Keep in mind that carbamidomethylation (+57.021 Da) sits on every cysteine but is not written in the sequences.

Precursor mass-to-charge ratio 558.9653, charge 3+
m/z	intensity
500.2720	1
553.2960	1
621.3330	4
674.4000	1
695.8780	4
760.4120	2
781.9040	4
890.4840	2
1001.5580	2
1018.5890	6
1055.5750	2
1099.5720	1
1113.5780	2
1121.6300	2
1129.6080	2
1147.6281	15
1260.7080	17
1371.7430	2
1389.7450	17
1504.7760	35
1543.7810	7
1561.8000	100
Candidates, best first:
* LGDELEQIRPSVYR - 99%
Modifications: none; Elemental formula: C73H119N21O24; Bond coverage: 7 of 13; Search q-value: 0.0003; From protein: Bcl-2-related ovarian killer protein (Bok, O35425); Organism: Mus musculus; Order not fixed by the main ion series: Q7-R9, P10-R14
Ions assigned: 553.30: parent-NH3+++, 621.33: y5, 760.41: y6-NH3, 1001.56: y8-NH3, 1018.59: y8, 1129.61: y9-H2O, 1147.63: y9, 1260.71: y10, 1371.74: y11-H2O, 1389.75: y11, 1504.78: y12, 1543.78: y13-H2O, 1561.80: y13

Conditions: Source species: Mus musculus. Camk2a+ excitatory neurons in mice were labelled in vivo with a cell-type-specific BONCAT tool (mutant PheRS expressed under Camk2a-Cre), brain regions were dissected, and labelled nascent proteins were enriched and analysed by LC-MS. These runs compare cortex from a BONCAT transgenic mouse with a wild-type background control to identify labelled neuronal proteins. Sample details: extract: BONCAT-labelled protein enrichment (DBCO beads). The protease used was trypsin. Data were collected on timsTOF Pro.